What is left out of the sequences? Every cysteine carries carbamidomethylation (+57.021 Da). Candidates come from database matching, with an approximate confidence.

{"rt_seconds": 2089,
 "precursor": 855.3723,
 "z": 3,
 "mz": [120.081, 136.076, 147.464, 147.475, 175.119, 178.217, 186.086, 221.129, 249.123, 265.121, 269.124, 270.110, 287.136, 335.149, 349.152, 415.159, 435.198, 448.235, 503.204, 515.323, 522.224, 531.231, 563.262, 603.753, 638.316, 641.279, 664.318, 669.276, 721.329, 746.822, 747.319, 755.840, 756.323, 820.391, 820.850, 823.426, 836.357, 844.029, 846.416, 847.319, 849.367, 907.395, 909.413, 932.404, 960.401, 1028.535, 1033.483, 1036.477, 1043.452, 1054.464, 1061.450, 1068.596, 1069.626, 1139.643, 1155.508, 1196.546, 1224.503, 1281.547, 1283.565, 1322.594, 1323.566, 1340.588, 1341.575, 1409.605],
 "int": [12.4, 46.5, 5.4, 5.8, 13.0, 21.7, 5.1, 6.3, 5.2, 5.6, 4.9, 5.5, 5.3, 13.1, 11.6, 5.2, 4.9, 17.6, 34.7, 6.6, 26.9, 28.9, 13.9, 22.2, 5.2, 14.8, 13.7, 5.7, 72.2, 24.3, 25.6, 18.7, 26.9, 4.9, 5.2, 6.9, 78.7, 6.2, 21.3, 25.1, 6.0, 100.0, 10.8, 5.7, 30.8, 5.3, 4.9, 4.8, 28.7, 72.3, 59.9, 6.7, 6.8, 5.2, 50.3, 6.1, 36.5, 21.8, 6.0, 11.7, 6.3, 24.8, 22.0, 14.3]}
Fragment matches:
| m/z | ion |
|---|---|
| 175.12 | y1+ +R |
| 335.15 | y2+ +C |
| 448.24 | y3+ +L |
| 563.26 | y4+ +D |
| 664.32 | y5+ +T |
| 721.33 | y6+ +G |
| 836.36 | y7+ +D |
| 907.40 | y8+ +A |
| 1054.46 | y9+ +F |
| 1155.51 | y10+ +T |
| 1283.57 | y11+ +Q |
| 1340.59 | y12+ +G |
| 503.20 | b4+ |
| 847.32 | b7+ +PSC |
| 960.40 | b8+ +L |
| 1061.45 | b9+ +T |
| 531.23 | b9++ |
| 1224.50 | b10+ +Y |
| 1281.55 | b11+ +G |
| 641.28 | b11++ |
| 1409.61 | b12+ +Q |
| 1322.59 | y12-H2O+ |
| 1323.57 | y12-NH3+ |
| 669.28 | b6-H2O+ |
| 415.16 | b7-H2O++ |
| 1043.45 | b9-H2O+ |
| 522.22 | b9-H2O++ |
| 603.75 | b10-H2O++ |
| 746.82 | b13-H2O++ |
| 747.32 | b13-NH3++ |
| 820.85 | b14-NH3++ |
| 932.40 | a8+ |
| 849.37 | prec-H2O+++ |
| 186.09 | internal GQ |
| 221.13 | internal TF-CO |
| 249.12 | internal TF |
| 265.12 | internal TY |
| 269.12 | internal GQT-H2O |
| 287.14 | internal GQT |
| 349.15 | internal YGQ |
| 120.08 | Imm-F |
| 136.08 | Imm-Y |
| 1341.58 | y12+ isotope |
Likeliest peptide: RGCEPSCLTYGQTFADGTDLCR
Confidence: confident
Close rivals: none found
Modified residues: only the fixed ones
Chemical formula: C104H162N32O38S3
Monoisotopic mass: 2563.0890 Da
Mass error: +2.4 ppm
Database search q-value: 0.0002
Neutral mass: 2563.095 Da
Order not shown by the fragments: R1-E4, P5-C7

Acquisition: Sample details: run type: standard; material: synthetic tryptic peptide pool. Data were collected with HCD fragmentation on Orbitrap Fusion ETD. Material: synthetic peptides.